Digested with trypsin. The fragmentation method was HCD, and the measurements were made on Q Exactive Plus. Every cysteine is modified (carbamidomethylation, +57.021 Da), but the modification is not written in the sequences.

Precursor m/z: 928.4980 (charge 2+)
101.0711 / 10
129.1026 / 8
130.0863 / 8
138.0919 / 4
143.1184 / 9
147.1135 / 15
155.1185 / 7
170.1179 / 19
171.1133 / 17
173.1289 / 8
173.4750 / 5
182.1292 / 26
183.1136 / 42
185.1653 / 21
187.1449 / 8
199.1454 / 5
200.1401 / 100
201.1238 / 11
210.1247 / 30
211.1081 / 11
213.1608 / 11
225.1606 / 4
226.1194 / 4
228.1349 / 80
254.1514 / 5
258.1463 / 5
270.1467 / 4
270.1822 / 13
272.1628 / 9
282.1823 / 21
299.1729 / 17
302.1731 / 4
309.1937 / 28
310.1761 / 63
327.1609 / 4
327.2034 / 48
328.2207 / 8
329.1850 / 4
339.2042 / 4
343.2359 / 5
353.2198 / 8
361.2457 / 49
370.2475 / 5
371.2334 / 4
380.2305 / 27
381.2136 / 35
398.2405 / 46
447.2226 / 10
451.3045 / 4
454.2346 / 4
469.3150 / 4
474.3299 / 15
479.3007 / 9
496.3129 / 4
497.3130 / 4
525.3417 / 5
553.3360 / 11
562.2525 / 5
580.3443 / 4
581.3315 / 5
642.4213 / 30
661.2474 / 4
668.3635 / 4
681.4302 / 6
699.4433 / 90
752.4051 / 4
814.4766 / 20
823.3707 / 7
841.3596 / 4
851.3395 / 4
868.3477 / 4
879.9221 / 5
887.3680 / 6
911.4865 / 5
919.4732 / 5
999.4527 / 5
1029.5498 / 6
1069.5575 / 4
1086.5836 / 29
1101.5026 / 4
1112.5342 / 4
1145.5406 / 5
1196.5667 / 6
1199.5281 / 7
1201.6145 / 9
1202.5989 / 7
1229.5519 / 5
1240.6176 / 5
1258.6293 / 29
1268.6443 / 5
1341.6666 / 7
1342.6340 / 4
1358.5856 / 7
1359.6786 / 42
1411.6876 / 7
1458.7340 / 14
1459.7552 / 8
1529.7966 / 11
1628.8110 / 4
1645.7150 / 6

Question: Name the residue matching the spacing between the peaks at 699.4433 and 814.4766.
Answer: Observed difference: 115.0333. Matching residue: aspartate (D). Residue mass: 115.0269.

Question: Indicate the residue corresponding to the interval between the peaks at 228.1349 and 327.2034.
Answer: With a residue mass of 99.0684, valine (V) matches the gap of 99.0685.

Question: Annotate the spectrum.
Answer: a1 at 101.0711, y1-18 at 129.1026, y1-17 at 130.0863, int VA-28 at 143.1184, y1 at 147.1135, int VA at 171.1133, int VT-28 at 173.1289, int VT-18 at 183.1136, int VV at 199.1454, a2 at 200.1401, int VT at 201.1238, b2-18 at 210.1247, b2-17 at 211.1081, int GPA at 226.1194, b2 at 228.1349, int AVT-18 at 254.1514, int VTG at 258.1463, int VVA at 270.1822, int AVT at 272.1628, int PAL at 282.1823, b3-18 at 309.1937, b3-17 at 310.1761, b3 at 327.2034, int AVTG at 329.1850, int GPAL at 339.2042, y2-18 at 343.2359, y2 at 361.2457, a4 at 370.2475, b4-18 at 380.2305, b4-17 at 381.2136, b4 at 398.2405, a5 at 469.3150, y3 at 474.3299, b5-18 at 479.3007, int PALK(+86.04) at 496.3129, b5 at 497.3130, b6-18 at 580.3443, b6-17 at 581.3315, y5 at 642.4213, y6 at 699.4433, y7 at 814.4766, y8-17 at 911.4865, y10-17 at 1069.5575, y10 at 1086.5836, b13-18 at 1196.5667, y11 at 1201.6145, y12-18 at 1240.6176, y12 at 1258.6293, y13-18 at 1341.6666, y13 at 1359.6786, y14 at 1458.7340, y15 at 1529.7966

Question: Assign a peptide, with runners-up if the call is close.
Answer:
1. QVVAVTGDGTNDGPALK(+86.04)K, 90%

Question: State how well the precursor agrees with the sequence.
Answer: We calculate m/z 928.4916, so the error is +6.9 ppm.

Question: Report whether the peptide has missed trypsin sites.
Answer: Missed sites: 0.

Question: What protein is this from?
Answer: Plasma membrane calcium-transporting ATPase 2 (Atp2b2, Q9R0K7), residues 768 to 785 (shared; other genes: 3).

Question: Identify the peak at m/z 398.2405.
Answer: Peak at m/z 398.2405, assigned b4: the first 4 residues (QVVA), charge 1+.